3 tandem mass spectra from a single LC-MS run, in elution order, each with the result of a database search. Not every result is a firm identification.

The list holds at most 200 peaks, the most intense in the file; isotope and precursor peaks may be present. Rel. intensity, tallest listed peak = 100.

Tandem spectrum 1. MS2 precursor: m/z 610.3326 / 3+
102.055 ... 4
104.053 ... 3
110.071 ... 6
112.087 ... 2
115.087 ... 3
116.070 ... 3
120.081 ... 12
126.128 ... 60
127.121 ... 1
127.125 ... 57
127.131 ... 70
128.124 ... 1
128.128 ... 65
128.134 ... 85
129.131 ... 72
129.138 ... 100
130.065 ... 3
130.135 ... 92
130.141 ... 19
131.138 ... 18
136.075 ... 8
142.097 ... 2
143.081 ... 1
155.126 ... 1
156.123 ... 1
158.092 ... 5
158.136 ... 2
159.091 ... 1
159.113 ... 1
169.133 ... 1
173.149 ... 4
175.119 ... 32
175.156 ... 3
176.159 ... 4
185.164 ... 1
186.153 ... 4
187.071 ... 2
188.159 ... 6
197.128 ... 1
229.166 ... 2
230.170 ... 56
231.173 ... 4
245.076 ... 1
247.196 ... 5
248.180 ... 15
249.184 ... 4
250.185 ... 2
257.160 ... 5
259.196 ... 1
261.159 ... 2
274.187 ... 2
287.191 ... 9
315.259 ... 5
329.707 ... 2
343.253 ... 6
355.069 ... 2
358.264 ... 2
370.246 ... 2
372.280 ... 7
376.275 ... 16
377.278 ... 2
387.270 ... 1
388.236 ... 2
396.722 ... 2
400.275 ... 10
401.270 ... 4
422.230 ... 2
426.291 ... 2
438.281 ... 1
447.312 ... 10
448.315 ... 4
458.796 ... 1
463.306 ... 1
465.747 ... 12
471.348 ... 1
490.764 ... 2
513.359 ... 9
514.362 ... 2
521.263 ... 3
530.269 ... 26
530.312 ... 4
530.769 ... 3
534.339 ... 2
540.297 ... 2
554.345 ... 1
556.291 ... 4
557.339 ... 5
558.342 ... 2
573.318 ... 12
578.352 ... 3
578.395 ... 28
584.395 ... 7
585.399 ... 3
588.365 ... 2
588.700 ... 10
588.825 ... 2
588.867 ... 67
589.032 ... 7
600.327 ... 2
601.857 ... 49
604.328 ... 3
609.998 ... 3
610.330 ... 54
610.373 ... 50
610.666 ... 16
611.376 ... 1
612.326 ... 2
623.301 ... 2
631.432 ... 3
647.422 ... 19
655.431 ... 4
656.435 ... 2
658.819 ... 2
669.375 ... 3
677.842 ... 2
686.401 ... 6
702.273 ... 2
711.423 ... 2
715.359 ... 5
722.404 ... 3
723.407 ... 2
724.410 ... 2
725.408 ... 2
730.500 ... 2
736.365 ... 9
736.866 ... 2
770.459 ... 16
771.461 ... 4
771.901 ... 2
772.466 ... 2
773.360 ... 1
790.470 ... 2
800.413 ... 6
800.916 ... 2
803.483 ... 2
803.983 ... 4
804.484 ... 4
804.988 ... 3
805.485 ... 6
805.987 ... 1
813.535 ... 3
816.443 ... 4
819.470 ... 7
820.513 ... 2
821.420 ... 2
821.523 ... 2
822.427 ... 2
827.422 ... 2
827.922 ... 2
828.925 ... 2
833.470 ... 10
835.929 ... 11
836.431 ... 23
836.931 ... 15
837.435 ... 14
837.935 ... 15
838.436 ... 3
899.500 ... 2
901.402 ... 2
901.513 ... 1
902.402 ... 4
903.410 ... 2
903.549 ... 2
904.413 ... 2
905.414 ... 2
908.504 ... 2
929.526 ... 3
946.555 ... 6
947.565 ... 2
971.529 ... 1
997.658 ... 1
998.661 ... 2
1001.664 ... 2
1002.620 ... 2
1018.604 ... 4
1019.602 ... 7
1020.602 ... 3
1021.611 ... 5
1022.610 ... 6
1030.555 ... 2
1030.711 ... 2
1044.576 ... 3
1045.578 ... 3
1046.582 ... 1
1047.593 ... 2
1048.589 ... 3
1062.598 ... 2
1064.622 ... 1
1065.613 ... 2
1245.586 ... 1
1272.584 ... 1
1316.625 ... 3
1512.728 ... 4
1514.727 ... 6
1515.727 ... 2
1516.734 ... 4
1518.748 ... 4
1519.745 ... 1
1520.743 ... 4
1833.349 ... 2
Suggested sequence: unidentified
Observed mass: 1827.976 Da

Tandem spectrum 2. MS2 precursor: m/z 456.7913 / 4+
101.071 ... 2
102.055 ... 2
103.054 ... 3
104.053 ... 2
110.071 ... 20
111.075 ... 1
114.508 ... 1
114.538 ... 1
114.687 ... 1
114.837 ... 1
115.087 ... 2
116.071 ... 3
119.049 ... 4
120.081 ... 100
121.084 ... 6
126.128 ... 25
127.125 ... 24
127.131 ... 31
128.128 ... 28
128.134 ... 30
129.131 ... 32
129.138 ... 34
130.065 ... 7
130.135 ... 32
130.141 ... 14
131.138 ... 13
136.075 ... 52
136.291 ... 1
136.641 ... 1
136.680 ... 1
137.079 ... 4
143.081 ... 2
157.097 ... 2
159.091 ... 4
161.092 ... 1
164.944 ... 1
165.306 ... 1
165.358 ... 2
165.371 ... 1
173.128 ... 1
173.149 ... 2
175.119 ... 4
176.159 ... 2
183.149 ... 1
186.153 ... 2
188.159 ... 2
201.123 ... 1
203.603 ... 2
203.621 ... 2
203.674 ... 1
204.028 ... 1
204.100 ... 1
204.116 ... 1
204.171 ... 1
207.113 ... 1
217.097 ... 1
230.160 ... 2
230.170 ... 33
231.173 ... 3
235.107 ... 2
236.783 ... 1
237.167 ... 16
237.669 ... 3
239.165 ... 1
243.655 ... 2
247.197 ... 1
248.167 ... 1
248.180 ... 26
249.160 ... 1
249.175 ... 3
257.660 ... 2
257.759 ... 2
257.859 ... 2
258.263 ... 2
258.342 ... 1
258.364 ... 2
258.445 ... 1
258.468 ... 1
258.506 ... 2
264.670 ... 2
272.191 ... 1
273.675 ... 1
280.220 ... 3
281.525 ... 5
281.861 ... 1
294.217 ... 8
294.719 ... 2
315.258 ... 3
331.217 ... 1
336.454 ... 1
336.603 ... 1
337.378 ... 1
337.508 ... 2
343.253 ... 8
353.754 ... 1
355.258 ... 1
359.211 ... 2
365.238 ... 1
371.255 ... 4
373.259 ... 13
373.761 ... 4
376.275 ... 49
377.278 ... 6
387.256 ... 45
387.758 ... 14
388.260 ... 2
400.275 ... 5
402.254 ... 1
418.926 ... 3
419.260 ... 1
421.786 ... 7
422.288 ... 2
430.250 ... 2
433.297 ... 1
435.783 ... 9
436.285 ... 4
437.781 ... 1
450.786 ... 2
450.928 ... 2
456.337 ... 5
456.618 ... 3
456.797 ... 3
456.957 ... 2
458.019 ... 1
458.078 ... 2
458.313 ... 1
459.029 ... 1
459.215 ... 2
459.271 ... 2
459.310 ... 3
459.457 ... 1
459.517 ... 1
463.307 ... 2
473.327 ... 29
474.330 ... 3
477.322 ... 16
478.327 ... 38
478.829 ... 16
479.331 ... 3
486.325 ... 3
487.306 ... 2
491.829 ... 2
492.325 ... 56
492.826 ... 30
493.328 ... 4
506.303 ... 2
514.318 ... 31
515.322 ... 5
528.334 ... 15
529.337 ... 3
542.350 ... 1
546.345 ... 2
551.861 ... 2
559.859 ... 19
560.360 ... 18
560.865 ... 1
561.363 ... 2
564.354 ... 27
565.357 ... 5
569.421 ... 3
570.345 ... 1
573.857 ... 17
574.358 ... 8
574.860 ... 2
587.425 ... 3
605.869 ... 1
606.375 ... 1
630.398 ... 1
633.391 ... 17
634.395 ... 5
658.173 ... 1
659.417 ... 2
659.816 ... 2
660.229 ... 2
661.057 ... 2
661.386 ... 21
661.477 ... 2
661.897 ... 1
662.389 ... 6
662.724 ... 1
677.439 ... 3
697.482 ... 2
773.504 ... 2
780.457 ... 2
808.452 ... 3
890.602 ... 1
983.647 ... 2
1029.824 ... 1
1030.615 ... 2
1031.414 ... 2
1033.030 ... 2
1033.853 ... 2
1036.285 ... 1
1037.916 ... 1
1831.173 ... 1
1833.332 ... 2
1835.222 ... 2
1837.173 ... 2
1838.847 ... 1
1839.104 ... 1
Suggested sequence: (tmt)-K(tmt)WPLYLSTK(tmt) with an M+1 precursor (very high, 99%)
Theoretical neutral mass: 1822.1325 Da | Taxon: Mus musculus | Observed mass: 1823.136 Da (M+1 peak)
Peaks accounted for: tag reporter (126.128), tag reporter (127.125), tag reporter (127.131), tag reporter (128.128), tag reporter (128.134), tag reporter (129.131), tag reporter (129.138), tag reporter (130.135), tag reporter (130.141), tag reporter (131.138), immonium Y (136.075), immonium W (159.091), y2-H2O^2 (230.160), cleaved tag (230.170), cleaved tag 13C (231.173), y2^2 (239.165), y3-H2O^2 (273.675), b1^2 (294.217), b1^2 13C (294.719), y1 (376.275), y1 13C (377.278), b2^2 (387.256), b2^2 13C (387.758), b2^2 13C2 (388.260), b3^2 (435.783), b3^2 13C (436.285), y2-H2O (459.310), y2 (477.322), b4^2 (492.325), b4^2 13C (492.826), b4^2 13C2 (493.328), y3-H2O (546.345), y3 (564.354), y3 13C (565.357), b5^2 (573.857), b5^2 13C (574.358), b5^2 13C2 (574.860), b1 (587.425), b6^2 (630.398), y4 (677.439), b2 (773.504), b4 (983.647)

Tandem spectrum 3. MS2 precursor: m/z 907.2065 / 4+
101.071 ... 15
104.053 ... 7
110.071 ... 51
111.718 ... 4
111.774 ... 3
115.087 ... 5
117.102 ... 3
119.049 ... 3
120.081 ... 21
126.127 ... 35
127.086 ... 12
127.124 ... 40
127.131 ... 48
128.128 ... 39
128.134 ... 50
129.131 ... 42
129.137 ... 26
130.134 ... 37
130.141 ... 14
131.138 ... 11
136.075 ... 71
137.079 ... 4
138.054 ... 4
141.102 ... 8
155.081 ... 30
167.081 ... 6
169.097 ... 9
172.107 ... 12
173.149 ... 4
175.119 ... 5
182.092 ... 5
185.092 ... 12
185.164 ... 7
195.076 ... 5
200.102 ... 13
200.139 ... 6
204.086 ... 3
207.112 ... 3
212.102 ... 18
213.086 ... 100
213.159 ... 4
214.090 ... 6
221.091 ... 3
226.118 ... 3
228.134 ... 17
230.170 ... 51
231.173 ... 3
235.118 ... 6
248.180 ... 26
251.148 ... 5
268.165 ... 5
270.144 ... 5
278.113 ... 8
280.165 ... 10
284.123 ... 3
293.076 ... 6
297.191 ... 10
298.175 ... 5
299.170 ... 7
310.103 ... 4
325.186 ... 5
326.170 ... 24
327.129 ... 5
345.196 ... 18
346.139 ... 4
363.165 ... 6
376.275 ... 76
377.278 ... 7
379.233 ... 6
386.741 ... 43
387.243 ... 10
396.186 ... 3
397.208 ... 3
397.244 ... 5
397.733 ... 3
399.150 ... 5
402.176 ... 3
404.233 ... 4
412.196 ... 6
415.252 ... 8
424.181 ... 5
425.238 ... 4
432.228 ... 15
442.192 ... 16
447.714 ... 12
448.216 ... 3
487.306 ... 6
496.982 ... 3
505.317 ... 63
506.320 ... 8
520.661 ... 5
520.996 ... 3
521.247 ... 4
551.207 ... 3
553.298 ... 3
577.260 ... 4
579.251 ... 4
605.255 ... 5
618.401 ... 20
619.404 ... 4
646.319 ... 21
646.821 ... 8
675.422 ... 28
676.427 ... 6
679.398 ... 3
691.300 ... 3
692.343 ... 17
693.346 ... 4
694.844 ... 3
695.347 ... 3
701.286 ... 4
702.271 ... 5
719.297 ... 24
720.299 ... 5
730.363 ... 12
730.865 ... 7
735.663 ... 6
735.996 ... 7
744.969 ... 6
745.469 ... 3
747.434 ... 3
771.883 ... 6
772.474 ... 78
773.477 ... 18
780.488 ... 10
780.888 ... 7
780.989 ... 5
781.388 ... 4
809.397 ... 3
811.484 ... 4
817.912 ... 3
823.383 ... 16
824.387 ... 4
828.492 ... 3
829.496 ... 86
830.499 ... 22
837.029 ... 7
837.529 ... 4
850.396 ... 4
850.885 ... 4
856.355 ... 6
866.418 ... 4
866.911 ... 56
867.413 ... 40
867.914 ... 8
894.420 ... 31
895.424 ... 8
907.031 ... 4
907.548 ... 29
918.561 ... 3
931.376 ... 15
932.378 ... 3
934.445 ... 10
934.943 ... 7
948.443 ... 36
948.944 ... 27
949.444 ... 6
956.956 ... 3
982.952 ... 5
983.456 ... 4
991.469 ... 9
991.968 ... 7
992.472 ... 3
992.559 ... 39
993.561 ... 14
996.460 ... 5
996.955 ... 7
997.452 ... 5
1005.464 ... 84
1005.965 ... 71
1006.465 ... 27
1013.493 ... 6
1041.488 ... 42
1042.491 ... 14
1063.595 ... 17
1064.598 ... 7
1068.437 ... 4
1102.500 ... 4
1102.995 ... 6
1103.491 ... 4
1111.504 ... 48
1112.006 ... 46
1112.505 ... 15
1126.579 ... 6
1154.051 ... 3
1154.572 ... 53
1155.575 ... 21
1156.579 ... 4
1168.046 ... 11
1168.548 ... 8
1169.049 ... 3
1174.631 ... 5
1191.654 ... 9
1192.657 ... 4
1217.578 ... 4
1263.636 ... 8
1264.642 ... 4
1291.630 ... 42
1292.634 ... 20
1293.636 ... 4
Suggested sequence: (tmt)-DSPYMAFIHPATGDYNPDLVQAYGPGLEK(tmt) with an M+1 precursor (very high, 99%)
Theoretical neutral mass: 3623.8012 Da | Taxon: Mus musculus | Observed mass: 3624.797 Da (M+1 peak)
Peaks accounted for: immonium Q (101.071), immonium M (104.053), immonium H (110.071), immonium F (120.081), tag reporter (126.127), internal GP-CO (127.086), tag reporter (127.124), tag reporter (127.131), tag reporter (128.128), tag reporter (128.134), tag reporter (129.131), tag reporter (129.137), tag reporter (130.134), tag reporter (130.141), tag reporter (131.138), immonium Y (136.075), immonium Y 13C (137.079), internal PA-CO (141.102), internal GP (155.081), internal SP-H2O (167.081), internal PA (169.097), internal QA-CO (172.107), internal SP (185.092), internal LV-CO (185.164), internal QA (200.102), internal VQ-CO (200.139), internal NP (212.102), internal PD (213.086), internal LV (213.159), internal PD 13C (214.090), internal YG (221.091), internal VQ (228.134), cleaved tag (230.170), cleaved tag 13C (231.173), internal HP (235.118), internal IH (251.148), internal PGL (268.165), internal PAT (270.144), internal YN (278.113), internal VQA (299.170), internal GPGL (325.186), internal PDL (326.170), internal NPD (327.129), b1 (345.196), internal QAY (363.165), y1 (376.275), y1 13C (377.278), y5^2 (386.741), y5^2 13C (387.243), internal PGLE (397.208), a2 (404.233), y6^2 (415.252), internal PDLV (425.238), b2 (432.228), internal PATGD (442.192), y2-H2O (487.306), y2 (505.317), y2 13C (506.320), internal PDLVQ (553.298), internal PATGDY (605.255), y3 (618.401), y3 13C (619.404), b9^2 (646.319), b9^2 13C (646.821), y4 (675.422), y4 13C (676.427), b4 (692.343), b4 13C (693.346), b10^2 (694.844), b10^2 13C (695.347), b11^2 (730.363), b11^2 13C (730.865), b12-H2O^2 (771.883), y5 (772.474), y5 13C (773.477), b12^2 (780.888), b12^2 13C (781.388), b13^2 (809.397), y6-H2O (811.484), b5 (823.383), b5 13C (824.387), y6 (829.496), y6 13C (830.499), b14^2 (866.911), b14^2 13C (867.413), b14^2 13C2 (867.914), b6 (894.420), b6 13C (895.424), b15^2 (948.443), b15^2 13C (948.944), b15^2 13C2 (949.444), y7 (992.559), y7 13C (993.561), b16-H2O^2 (996.460), b16-NH3^2 (996.955), b16-NH3^2 13C (997.452), b16^2 (1005.464), b16^2 13C (1005.965), b16^2 13C2 (1006.465), a7 (1013.493), b7 (1041.488), b7 13C (1042.491), y8 (1063.595), y8 13C (1064.598), b18-H2O^2 (1102.500), b18-NH3^2 (1102.995), b18-NH3^2 13C (1103.491), b18^2 (1111.504), b18^2 13C (1112.006), b18^2 13C2 (1112.505), a8 (1126.579), b8 (1154.572), b8 13C (1155.575), b8 13C2 (1156.579), b19^2 (1168.046), b19^2 13C (1168.548), b19^2 13C2 (1169.049), y9-NH3 (1174.631), y9 (1191.654), y9 13C (1192.657), b20^2 (1217.578), a9 (1263.636), a9 13C (1264.642), b9 (1291.630), b9 13C (1292.634), b9 13C2 (1293.636)

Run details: Material from Mus musculus was analysed. Sample conditions: material: primary lung fibroblasts; tmt channels: control, hypoosmotic, hyperosmotic, low temperature, high temperature (duplicates) mixed in one run. The protease here was trypsin. Spectra were acquired by HCD fragmentation; the instrument was Q Exactive.